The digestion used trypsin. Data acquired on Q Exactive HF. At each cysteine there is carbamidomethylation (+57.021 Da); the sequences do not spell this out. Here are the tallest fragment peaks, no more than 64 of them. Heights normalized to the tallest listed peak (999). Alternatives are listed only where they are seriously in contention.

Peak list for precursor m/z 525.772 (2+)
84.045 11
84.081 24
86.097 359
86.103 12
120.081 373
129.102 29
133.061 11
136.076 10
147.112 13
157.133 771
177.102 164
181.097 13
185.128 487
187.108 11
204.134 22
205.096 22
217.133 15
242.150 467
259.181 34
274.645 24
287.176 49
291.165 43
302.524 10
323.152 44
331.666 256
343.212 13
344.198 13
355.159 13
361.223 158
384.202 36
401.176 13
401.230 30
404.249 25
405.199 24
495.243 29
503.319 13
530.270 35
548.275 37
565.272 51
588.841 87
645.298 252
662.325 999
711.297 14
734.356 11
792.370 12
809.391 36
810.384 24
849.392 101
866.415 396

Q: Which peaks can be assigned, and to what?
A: 133.06 y1+, 565.27 y4+, 662.33 y5+, 331.67 y5++, 809.39 y6+, 405.20 y6++, 866.42 y7+, 185.13 b2+, 242.15 b3+, 401.18 y3-NH3+, 645.30 y5-NH3+, 323.15 y5-NH3++, 792.37 y6-NH3+, 849.39 y7-NH3+, 157.13 a2+, 177.10 int(GF-CO), 205.10 int(GF), 401.23 int(PFR), 530.27 int(PFRE), 84.05 E-H2O immonium, 86.10 L/I immonium, 120.08 F immonium

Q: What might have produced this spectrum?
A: {"ALGFPFREN": "99%"}